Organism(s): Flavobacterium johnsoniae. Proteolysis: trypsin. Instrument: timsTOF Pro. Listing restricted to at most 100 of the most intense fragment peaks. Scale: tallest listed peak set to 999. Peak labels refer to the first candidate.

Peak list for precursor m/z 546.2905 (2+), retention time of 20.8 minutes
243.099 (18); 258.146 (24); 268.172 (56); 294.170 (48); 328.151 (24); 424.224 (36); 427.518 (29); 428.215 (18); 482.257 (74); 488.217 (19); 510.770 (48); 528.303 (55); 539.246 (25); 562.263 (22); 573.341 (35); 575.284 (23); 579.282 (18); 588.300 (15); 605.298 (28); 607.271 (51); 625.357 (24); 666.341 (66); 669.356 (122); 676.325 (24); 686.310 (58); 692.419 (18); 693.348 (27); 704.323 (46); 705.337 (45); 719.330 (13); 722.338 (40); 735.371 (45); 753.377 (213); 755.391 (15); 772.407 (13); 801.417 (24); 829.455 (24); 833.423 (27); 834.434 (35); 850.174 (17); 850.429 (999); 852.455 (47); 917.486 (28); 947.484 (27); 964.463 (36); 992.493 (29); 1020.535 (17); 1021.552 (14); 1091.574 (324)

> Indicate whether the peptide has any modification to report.
No modification to report.

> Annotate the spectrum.
  666.341 y5
  753.377 y6
  850.429 y7
  482.257 y8^2
  1020.535 y9
  510.770 y9^2
  669.356 b7
  258.146 y2-18
  735.371 y6-18
  1091.574 prec
  428.215 int PSKD
  575.284 int PSKDF
  704.323 int PSKDFE

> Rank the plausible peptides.
AGLPSKDFEK (0.99)

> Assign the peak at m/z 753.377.
The identity of the m/z 753.377 peak is y6: the last 6 residues (SKDFEK), charge 1+.

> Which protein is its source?
Uncharacterized protein (SAMN05444388_11568, A0A1M5V0J2), residues 385 to 394; number of other genes with the same peptide: 1.

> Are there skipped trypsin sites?
Yes, 1; the enzyme did not cut after K6.